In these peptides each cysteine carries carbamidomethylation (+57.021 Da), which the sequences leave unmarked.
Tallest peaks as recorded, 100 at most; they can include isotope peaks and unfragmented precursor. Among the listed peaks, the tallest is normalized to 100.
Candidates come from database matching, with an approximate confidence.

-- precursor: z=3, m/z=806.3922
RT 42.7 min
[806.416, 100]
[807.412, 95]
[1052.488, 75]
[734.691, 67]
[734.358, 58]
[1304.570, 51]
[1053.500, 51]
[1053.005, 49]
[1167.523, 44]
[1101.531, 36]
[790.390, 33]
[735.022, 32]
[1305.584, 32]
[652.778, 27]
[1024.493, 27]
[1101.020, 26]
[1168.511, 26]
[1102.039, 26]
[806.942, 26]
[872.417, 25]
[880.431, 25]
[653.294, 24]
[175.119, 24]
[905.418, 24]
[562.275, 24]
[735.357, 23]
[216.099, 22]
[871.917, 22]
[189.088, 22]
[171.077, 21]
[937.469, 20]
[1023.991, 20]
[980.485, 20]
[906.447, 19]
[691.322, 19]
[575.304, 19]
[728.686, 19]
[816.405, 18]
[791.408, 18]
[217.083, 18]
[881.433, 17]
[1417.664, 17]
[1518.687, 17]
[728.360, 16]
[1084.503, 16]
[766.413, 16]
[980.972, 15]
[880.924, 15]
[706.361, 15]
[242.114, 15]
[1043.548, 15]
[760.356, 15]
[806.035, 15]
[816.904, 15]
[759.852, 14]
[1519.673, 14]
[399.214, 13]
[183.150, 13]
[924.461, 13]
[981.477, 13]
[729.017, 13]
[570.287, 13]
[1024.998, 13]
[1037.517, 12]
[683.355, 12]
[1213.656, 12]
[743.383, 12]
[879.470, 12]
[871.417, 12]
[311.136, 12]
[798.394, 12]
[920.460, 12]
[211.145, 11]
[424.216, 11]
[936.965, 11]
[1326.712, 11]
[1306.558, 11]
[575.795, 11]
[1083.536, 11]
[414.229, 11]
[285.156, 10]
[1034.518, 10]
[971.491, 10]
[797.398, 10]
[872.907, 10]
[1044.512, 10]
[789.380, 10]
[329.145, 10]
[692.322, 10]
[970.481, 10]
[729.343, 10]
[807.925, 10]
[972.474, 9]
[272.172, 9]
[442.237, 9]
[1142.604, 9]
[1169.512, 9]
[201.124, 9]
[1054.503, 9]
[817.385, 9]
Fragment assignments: [(1052.488, "y8+"), (734.691, "y19+++ iso1"), (734.358, "y19+++"), (1304.570, "y10+"), (1053.500, "y8+ iso1"), (1167.523, "y9+"), (1101.531, "y19++ iso1"), (790.390, "y6+"), (735.022, "y19+++ iso2"), (1305.584, "y10+ iso1"), (652.778, "y10++"), (1024.493, "y17++ iso1"), (1101.020, "y19++"), (1102.039, "y19++ iso2"), (872.417, "y14-NH3++ iso1"), (880.431, "y14++"), (175.119, "y1+"), (905.418, "y7+"), (562.275, "y4+"), (735.357, "y19+++ iso3"), (871.917, "y14-NH3++"), (189.088, "a2+"), (937.469, "y15++ iso1"), (1023.991, "y17++"), (980.485, "y16++"), (691.322, "y5+"), (816.405, "y13++"), (217.083, "b2+"), (1417.664, "y11+"), (1518.687, "y12+"), (242.114, "PGS internal"), (760.356, "y12++ iso1"), (816.904, "y13++ iso1"), (759.852, "y12++"), (399.214, "y3+"), (570.287, "PGSSIQ internal"), (1024.998, "y17++ iso2"), (871.417, "y14-H2O++"), (936.965, "y15++"), (971.491, "y16-H2O++"), (329.145, "PGSS internal"), (692.322, "y5+ iso1"), (1054.503, "y8+ iso2")]
Peptide call: TDPGSSIQLTIHDFDVEYHSR
Probability correct: 99%
Elemental formula: C105H157N29O37
Calculated monoisotopic mass: 2416.1295 Da
Mass error: +10.4 ppm
Intensity explained: 53%
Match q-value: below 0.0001
Protein: Cubilin (CUBN, O60494)
Residues: 1423-1443
Protein's organism: Homo sapiens
Stretches of unproven order: T1-D2, P3-G4, H19-S20

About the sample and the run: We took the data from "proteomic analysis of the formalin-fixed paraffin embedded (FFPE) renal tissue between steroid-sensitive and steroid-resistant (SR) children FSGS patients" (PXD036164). Source organism: Homo sapiens. Experimental condition: material: kidney biopsy, formalin-fixed paraffin-embedded; clinical group: focal segmental glomerulosclerosis (children). Peptides were generated by digestion with trypsin. These are HCD spectra acquired on Q Exactive HF.